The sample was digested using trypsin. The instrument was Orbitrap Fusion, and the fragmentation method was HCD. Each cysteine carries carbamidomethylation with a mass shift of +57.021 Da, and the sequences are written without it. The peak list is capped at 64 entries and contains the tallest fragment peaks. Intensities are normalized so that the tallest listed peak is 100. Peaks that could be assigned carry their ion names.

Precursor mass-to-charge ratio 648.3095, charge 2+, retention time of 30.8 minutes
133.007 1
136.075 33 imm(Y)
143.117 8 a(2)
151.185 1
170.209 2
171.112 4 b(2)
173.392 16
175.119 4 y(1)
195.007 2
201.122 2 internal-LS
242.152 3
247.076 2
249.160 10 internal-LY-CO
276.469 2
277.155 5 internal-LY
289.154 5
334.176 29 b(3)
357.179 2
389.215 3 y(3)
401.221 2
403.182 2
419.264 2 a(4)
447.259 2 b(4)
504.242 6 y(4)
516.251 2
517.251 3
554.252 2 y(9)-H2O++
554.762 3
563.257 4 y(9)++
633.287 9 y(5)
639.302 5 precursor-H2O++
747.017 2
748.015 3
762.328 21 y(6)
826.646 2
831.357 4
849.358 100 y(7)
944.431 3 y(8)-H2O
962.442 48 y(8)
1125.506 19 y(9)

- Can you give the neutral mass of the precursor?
  Subtract 1.00728 from the m/z and multiply the result by 2: 1294.604 Da.

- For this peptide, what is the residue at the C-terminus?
  Arginine (R).

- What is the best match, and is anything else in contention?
  GLYLSEEDVDR (prob. 0.99)

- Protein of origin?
  ATP-dependent zinc metalloprotease FtsH (ftsH2, A0A0D8FQF6), residues 40 to 50.

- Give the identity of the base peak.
  It is y(7) at m/z 849.358: the last 7 residues (SEEDVDR), charge 1+.